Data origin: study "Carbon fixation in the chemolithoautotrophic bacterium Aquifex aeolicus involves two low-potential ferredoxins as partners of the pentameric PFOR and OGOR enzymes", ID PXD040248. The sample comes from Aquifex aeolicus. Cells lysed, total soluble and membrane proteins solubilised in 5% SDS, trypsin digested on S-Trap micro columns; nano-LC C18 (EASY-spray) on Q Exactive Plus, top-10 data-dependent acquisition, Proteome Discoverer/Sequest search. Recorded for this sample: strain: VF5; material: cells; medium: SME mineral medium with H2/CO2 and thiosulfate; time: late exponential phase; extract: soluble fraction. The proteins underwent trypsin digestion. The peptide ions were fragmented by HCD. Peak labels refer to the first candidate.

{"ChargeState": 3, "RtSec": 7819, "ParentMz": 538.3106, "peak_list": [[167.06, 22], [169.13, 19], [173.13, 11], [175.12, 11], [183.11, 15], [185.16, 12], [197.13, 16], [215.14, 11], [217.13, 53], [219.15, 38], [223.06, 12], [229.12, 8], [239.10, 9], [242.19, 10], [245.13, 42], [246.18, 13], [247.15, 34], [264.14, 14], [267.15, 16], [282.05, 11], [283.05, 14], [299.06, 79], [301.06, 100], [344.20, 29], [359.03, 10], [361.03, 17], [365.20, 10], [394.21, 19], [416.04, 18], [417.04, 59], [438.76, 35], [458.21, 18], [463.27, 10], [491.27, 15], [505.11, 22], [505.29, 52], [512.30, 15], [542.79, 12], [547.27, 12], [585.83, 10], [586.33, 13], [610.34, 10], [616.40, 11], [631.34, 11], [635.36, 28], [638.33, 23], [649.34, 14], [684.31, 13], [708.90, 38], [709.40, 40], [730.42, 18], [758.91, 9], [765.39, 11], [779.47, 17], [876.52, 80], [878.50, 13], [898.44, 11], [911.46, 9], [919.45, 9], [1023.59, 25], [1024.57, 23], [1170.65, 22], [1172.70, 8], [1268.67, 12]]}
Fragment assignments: 246.18 [y2] | 616.40 [y5] | 779.47 [y6] | 876.52 [y7] | 438.76 [y7++] | 1023.59 [y8] | 512.30 [y8++] | 1170.65 [y9] | 585.83 [y9++] | 635.36 [y10++] | 708.90 [y11++] | 505.29 [y12+++] | 197.13 [b2] | 344.20 [b3] | 169.13 [a2] | 394.21 [FVF internal] | 491.27 [PFVF internal] | 631.34 [PYKEI internal] | 638.33 [PFVFF internal] | 730.42 [PYKEIV internal] | 586.33 [y9++ isotope]
Peptide matches:
1. VPFVFFPYKEIVK | very high
Theoretical neutral mass: 1611.9065 Da | Precursor error: +2.2 ppm | Explained intensity: 36% | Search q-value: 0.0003 | Species: Aquifex aeolicus | Residues whose order the peaks leave open: K9-I11, V12-K13